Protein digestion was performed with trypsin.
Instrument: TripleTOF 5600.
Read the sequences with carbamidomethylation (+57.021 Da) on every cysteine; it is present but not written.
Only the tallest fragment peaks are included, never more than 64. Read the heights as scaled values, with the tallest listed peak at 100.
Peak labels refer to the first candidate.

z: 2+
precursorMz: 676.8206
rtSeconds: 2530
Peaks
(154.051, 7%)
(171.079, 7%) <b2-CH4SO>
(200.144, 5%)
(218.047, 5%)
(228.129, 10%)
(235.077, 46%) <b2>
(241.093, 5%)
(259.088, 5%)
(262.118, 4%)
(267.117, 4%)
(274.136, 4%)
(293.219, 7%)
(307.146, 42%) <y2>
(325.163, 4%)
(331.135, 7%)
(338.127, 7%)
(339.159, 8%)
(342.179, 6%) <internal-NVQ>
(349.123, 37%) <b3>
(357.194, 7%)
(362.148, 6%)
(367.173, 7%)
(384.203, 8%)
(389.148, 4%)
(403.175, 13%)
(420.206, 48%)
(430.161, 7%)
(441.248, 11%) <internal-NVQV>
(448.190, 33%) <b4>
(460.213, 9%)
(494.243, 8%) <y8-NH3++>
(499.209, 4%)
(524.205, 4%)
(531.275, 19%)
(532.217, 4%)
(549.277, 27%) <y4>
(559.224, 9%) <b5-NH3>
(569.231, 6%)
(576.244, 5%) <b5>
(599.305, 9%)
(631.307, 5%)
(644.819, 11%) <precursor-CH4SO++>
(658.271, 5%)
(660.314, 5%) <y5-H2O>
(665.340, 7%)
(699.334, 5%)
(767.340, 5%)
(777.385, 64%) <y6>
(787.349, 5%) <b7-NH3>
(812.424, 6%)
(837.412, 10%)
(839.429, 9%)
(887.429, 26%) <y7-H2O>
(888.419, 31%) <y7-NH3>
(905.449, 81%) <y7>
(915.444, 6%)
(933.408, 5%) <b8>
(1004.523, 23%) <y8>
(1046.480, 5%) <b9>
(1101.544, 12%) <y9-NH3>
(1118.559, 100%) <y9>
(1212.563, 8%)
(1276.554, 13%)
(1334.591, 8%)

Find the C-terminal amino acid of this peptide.
That is lysine (K).

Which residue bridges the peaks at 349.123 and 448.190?
The match is valine (V): gap 99.067, residue mass 99.068.

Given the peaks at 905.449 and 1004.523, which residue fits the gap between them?
gap=99.074; residue=valine (V); residue mass=99.068

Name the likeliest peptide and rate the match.
1) SM(+15.99)NVQVEELCK [near certain, 99%]

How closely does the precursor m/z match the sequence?
From the calculated m/z, 676.8129, an error of +11.4 ppm follows.

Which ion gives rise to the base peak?
That's y9 at m/z 1118.559, in other words the last 9 residues (NVQVEELCK), charge 1+.

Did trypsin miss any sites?
None.

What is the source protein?
DNA damage-binding protein 1a (DDB1A, Q9M0V3), residues 1069 to 1079.